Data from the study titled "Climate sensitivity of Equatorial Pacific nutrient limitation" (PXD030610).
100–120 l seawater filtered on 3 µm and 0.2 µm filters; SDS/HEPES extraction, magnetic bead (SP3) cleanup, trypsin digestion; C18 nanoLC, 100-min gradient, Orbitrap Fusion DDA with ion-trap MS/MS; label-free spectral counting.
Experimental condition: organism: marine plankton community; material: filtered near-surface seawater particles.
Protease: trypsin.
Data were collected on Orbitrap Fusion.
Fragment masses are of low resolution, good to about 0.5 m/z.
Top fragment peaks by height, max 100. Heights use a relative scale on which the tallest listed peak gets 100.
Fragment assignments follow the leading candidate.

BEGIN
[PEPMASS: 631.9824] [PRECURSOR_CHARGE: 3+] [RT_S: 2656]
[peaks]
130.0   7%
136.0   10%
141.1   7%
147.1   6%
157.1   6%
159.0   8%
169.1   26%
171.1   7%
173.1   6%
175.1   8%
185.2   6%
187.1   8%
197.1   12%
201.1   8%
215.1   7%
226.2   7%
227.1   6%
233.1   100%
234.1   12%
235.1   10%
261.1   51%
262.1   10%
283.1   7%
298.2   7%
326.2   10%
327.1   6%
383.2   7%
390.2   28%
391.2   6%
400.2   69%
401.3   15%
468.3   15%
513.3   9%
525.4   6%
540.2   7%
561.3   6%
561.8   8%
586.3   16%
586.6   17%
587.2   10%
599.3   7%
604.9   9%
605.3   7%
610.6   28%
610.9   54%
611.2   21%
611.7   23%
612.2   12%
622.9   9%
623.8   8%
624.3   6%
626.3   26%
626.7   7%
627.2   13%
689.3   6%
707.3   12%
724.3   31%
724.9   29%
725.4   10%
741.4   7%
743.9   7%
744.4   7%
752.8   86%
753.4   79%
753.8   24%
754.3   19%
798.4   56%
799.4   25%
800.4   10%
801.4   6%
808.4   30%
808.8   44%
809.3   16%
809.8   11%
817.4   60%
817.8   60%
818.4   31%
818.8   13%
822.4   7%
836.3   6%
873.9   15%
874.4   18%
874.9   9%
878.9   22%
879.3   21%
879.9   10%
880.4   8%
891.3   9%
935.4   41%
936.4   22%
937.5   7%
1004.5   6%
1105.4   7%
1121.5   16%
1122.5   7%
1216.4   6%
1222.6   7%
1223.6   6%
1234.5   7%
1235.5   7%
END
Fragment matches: 233.1 is a2, 752.8 is y13++, 400.2 is y3, 817.8 is y14++, 798.4 is y7, 261.1 is b2, 935.4 is y8, 724.3 is y12++, 808.4 is y14-H2O++, 390.2 is b3, 799.4 is y7 isotope, 936.4 is y8 isotope, 874.4 is y15++, 1121.5 is y9, 468.3 is y8++, 401.3 is y3 isotope, 513.3 is y4, 175.1 is y1, 159.0 is imm. W, 383.2 is y3-NH3, 1222.6 is y10, 743.9 is y13-H2O++, 741.4 is y6, 1122.5 is y9 isotope, 157.1 is y1-H2O, 561.3 is y9++, 1223.6 is y10 isotope, 391.2 is b3 isotope
Proposed sequence: M(ox)LEGPQTWHGDLIPQR, probability 99%
Modified residues: oxidation on M1
Formula: C83H128N24O25S
Error: +2.7 ppm
Matched intensity: 43%
Bonds covered: 12 of 15
Precursor neutral mass: 1892.925 Da
Order taken from the database: P5-Q6, D11-L12, P14-Q15